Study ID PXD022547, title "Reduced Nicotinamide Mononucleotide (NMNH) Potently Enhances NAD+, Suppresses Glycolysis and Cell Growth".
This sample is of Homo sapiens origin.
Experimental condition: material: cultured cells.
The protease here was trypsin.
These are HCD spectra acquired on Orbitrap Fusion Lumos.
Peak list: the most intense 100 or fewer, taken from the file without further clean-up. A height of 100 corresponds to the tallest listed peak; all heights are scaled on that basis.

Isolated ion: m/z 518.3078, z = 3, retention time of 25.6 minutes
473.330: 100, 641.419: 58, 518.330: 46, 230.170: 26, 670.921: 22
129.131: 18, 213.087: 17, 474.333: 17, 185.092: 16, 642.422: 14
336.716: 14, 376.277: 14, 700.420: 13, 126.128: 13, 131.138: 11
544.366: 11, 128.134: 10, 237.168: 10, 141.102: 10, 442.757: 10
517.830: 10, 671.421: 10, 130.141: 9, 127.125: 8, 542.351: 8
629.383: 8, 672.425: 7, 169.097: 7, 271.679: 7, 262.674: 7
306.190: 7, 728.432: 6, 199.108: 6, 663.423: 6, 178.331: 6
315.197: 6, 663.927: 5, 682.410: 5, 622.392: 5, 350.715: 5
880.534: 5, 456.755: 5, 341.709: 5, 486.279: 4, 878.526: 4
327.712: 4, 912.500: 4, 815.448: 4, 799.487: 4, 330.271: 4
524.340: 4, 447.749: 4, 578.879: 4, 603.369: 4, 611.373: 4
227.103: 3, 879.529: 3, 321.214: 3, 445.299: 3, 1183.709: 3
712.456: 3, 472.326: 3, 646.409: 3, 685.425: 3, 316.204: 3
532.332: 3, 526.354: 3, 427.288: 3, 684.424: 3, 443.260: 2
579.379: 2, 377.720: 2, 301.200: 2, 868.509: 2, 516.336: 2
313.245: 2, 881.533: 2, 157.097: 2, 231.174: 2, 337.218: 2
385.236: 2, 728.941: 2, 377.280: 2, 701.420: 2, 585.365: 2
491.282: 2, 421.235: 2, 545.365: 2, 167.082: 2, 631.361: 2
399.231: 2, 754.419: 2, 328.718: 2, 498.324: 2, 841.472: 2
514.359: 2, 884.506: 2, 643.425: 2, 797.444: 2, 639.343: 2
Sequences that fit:
  PDPSK[+229.1629]SAPAPK[+229.1629] | secure
Modified residues: a TMT 6/10/11-plex tag on K5 and a TMT 6/10/11-plex tag on K11
Theoretical neutral mass: 1551.9026 Da
Precursor error: -0.7 ppm
Intensity explained: 68%
Bonds covered: 10 of 10
Protein match: Histone H2B type 3-B (H2BC26, Q8N257)
Protein positions: 2-12
Organism: Homo sapiens
Observed mass: 1551.902 Da
Residues the ladder does not order: none
Fragment matches: reporter at 126.13; reporter at 127.13; reporter at 128.13; reporter at 129.13; reporter at 130.14; reporter at 131.14; int. AP-CO at 141.10; int. AP at 169.10; a2 at 185.09; b2 at 213.09; cleaved tag at 230.17; cleaved tag iso1 at 231.17; y2²⁺ at 237.17; y4²⁺ at 321.21; y1 at 376.28; y1 iso1 at 377.28; b5²⁺ at 377.72; b6²⁺ at 421.24; int. SK[+229.1629]-H2O at 427.29; int. SK[+229.1629] at 445.30; b7-H2O²⁺ at 447.75; b7²⁺ at 456.76; y2 at 473.33; y2 iso1 at 474.33; int. K[+229.1629]SA-H2O at 498.32; int. K[+229.1629]SA at 516.34; int. PSK[+229.1629]-H2O at 524.34; y3-H2O at 526.35; int. SK[+229.1629]S at 532.33; int. PSK[+229.1629] at 542.35; y3 at 544.37; y3 iso1 at 545.37; y7²⁺ at 578.88; y7²⁺ iso1 at 579.38; int. SK[+229.1629]SA at 603.37; y8²⁺ at 622.39; int. PSK[+229.1629]S at 629.38; y4 at 641.42; y4 iso1 at 642.42; y4 iso2 at 643.43; y9²⁺ at 670.92; y9²⁺ iso1 at 671.42; int. PSK[+229.1629]SA at 700.42; int. PSK[+229.1629]SA iso1 at 701.42; y5 at 712.46; y10²⁺ at 728.43; y6 at 799.49; b6 at 841.47; a7 at 884.51; b7 at 912.50